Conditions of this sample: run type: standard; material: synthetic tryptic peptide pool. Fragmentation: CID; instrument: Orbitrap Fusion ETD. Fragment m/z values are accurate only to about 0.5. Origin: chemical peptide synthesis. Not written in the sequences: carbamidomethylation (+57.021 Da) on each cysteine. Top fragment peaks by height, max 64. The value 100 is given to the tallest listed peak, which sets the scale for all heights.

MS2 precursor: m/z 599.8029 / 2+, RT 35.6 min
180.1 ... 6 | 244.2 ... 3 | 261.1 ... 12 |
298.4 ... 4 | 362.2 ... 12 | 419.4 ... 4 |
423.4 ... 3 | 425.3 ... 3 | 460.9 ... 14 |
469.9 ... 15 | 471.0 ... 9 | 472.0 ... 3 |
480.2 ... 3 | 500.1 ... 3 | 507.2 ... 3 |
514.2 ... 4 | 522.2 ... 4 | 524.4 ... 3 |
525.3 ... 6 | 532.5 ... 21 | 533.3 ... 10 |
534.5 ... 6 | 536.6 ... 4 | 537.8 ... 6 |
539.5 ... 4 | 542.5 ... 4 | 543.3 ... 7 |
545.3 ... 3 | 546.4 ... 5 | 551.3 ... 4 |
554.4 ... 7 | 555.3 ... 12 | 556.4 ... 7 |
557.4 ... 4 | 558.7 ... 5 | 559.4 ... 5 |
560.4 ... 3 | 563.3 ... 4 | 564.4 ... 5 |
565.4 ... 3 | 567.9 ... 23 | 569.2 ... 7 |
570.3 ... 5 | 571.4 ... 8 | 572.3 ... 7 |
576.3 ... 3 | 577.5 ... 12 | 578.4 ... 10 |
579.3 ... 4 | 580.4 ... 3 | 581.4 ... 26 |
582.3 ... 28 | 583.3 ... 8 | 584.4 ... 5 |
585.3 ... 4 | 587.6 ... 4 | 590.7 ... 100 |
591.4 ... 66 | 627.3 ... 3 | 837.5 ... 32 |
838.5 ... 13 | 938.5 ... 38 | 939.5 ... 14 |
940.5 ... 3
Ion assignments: y4 480.2; y5 +M(+15.99) 627.3; y7 +PI 837.5; y8 +T 938.5; y8++ 469.9; y9++ +M(+15.99) 543.3; b2 +LM(+15.99) 261.1; b3 +T 362.2; y8-H2O++ 460.9; precursor-H2O++ 590.7; y7 iso1 838.5; y8 iso1 939.5
Possible sequences:
1) LM(+15.99)TPIM(+15.99)YAAR: probable
PTMs: oxidation on M2 and oxidation on M6; Molecular formula: C52H87N13O15S2; Explained intensity: 39%; Bond coverage: 5 of 9; Measured neutral mass: 1197.591 Da; Stretches of unproven order: P4-I5, Y7-R10